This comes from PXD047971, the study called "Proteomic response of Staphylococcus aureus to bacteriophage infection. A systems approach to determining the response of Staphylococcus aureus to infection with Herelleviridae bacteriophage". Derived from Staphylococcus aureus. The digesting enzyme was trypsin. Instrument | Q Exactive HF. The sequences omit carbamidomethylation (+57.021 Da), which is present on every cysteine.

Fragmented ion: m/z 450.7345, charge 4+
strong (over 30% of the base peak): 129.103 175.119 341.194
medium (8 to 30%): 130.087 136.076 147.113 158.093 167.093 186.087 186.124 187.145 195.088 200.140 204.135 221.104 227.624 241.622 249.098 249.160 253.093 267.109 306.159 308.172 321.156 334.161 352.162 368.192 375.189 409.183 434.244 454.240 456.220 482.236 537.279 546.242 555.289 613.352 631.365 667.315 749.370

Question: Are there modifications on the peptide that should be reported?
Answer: No, none.

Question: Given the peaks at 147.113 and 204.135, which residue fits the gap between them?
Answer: The gap comes to 57.022. The residue that fits is glycine (G), residue mass 57.021.

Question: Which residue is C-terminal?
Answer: Lysine, i.e. K.

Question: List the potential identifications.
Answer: {"SKEHANIGTIGHVDHGK": 0.99}

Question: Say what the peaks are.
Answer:
- y1, 147.113
- y2, 204.135
- y3, 341.194
- y4, 456.220
- y5, 555.289
- y7, 749.370
- y7^2, 375.189
- b4, 482.236
- b4^2, 241.622
- b6, 667.315
- b6^2, 334.161
- y1-H2O, 129.103
- y1-NH3, 130.087
- y2-H2O, 186.124
- y5-H2O, 537.279
- a4, 454.240
- internal-IGH, 308.172
- internal-HVD, 352.162
- internal-GHVD, 409.183

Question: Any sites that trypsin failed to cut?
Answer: The count is 1, after K2.

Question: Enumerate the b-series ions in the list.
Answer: b4 and b6.

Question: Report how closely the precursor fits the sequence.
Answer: +0.8 ppm, based on a calculated m/z of 450.7341.

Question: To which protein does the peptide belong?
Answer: Elongation factor Tu (tuf, P64028), residues 9 to 25.